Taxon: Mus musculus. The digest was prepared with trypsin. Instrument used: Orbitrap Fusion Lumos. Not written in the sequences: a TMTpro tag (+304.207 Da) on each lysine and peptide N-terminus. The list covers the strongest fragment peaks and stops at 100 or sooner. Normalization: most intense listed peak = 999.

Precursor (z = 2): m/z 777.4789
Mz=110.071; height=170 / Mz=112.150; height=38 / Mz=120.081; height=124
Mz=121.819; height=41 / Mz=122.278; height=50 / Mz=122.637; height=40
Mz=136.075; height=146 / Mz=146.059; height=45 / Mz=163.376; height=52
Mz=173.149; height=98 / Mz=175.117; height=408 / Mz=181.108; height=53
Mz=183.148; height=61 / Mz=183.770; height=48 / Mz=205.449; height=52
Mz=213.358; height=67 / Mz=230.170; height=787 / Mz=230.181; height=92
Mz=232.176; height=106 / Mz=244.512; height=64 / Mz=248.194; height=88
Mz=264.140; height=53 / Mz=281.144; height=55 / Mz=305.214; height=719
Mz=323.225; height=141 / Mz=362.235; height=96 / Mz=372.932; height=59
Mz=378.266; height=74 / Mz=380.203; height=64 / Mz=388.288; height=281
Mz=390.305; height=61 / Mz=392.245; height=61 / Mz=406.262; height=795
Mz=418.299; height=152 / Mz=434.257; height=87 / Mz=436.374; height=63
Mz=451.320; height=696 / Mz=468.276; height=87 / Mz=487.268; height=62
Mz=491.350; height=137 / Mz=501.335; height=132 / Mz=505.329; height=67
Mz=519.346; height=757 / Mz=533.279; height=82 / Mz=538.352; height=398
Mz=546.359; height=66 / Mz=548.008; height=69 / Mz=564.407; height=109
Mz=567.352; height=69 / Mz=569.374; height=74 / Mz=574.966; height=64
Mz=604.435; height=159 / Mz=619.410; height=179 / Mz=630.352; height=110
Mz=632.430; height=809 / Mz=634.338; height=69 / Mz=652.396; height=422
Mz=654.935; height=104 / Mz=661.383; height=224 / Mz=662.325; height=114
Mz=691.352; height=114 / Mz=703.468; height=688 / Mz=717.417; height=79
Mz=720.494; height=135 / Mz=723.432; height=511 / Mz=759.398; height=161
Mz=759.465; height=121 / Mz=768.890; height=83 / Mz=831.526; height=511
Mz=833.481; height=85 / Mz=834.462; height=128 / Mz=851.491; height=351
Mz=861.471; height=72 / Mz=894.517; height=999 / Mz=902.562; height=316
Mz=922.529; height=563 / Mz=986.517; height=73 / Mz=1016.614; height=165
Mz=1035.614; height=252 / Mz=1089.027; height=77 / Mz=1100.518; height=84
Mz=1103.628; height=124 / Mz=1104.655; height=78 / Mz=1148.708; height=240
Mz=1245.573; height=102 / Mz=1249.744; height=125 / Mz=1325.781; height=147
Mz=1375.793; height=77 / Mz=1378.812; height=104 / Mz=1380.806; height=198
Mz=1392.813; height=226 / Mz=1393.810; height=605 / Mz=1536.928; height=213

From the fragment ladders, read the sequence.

From precursor m/z 777.4789 and charge 2+, the neutral mass comes to 1552.943 Da.

From a start of water plus a proton (19.018), the y ions read from the C-terminal end:
y1 451.320: +432.302 = K(+304.21)
y2 538.352: +87.032 = S
y3 652.396: +114.044 = N
y4 723.432: +71.036 = A
y5 851.491: +128.059 = Q
y6 922.529: +71.038 = A
y7 1035.614: +113.085 = L/I
Gap between the last y ion and the whole peptide (MH+): 518.34 = perhaps L/I + T, after taking off the terminal +304.21 (order unknown)

b ladder, read from the N-terminal end, beginning with a proton (1.007):
b1 406.262: +405.255 = T with the terminal +304.21
b2 519.346: +113.084 = L/I
b3 632.430: +113.084 = L/I
b4 703.468: +71.038 = A
b5 831.526: +128.058 = Q
b6 902.562: +71.036 = A
b7 1016.614: +114.052 = N
Whole peptide (MH+, less water) minus the last b ion: 519.33 = perhaps K(+304.21) + S (order unknown)

Matched to TLLAQANSK, 1552.943 Da calc. The masses do not tell L from I, so that choice is not read from the ladders.

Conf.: 0.99
Fragment assignments: 451.32 (y1), 538.35 (y2), 652.40 (y3), 723.43 (y4), 851.49 (y5), 922.53 (y6), 1035.61 (y7), 406.26 (b1), 519.35 (b2), 632.43 (b3), 703.47 (b4), 831.53 (b5), 902.56 (b6), 1016.61 (b7), 833.48 (y5-18), 834.46 (y5-17), 501.34 (b2-18), 378.27 (a1), 491.35 (a2), 604.44 (a3), 305.21 (tag ion)